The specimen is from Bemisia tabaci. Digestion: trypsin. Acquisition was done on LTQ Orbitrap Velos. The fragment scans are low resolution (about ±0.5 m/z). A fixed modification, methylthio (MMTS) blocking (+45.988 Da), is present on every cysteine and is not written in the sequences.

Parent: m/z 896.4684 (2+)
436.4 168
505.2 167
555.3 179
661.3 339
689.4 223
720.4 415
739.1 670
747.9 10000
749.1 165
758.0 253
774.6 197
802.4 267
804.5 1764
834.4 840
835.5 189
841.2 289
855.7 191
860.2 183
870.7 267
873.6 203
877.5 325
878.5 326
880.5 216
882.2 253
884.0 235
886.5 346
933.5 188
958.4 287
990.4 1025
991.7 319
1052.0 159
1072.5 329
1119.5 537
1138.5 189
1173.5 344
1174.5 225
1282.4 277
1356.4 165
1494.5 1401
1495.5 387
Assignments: 720.4 = y8, 834.4 = y9 +N, 990.4 = y11 +GV, 1119.5 = y12 +E, 1282.4 = y13 +Y, 1494.5 = y15 +PD, 747.9 = y15 2+, 804.5 = y16 2+ +I, 802.4 = b7, 958.4 = b9 +GV, 1072.5 = b10 +N, 841.2 = b8-H2O, 835.5 = y9 M+1, 1495.5 = y15 M+1
Ranked matches:
1) LAIPDYEGVNGGGIAAFK (99%)
Monoisotopic mass: 1790.9203 Da | Backbone bonds with an ion: 7 of 17 | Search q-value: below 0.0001